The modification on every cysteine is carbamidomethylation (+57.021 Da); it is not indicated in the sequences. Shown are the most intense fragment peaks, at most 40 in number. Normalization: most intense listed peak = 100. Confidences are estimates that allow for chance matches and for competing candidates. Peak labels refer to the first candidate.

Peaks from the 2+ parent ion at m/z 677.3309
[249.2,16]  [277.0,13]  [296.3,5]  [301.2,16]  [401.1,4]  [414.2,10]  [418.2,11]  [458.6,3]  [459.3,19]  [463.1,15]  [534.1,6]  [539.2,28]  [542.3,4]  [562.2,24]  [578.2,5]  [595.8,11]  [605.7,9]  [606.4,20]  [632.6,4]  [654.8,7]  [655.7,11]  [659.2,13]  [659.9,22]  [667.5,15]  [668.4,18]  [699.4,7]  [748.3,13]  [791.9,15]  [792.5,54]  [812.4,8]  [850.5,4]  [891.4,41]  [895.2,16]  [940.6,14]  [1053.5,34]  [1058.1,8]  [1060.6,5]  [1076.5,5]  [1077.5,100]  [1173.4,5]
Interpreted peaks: 296.3 (y2), 459.3 (y3), 606.4 (y4), 792.5 (y6), 891.4 (y7), 1077.5 (y8), 539.2 (y8^2+), 277.0 (b2), 463.1 (b3), 562.2 (b4), 748.3 (b6), 895.2 (b7), 1173.4 (b9), 249.2 (a2), 534.1 (a4), 659.2 (b5-H2O or y5-H2O), 668.4 (precursor-H2O^2+)
Putative peptide: LYWVDAFYDR[Label:13C(6)] (firm)
Chemical formula: C60[13C]6H86N14O17
Precursor mass error: -1.8 ppm
Source protein: Prolow-density lipoprotein receptor-related protein 1 (Lrp1, Q91ZX7)
Measured neutral mass: 1352.647 Da
Stretches of unproven order: L1-Y2, D5-A6

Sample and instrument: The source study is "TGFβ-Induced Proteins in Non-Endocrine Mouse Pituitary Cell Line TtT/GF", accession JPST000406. Source species: Mus musculus. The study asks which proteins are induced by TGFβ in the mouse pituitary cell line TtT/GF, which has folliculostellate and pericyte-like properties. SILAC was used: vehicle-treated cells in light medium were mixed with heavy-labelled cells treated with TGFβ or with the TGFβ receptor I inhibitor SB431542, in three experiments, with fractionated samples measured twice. Sample details: strain: TtT/GF; material: cultured cells; silac mix: vehicle (light) and TGFβ (heavy); fraction: fraction 3. Proteolytic enzyme: trypsin. Instrument of acquisition: LTQ Orbitrap. MS2 resolution: low (0.5 m/z tolerance).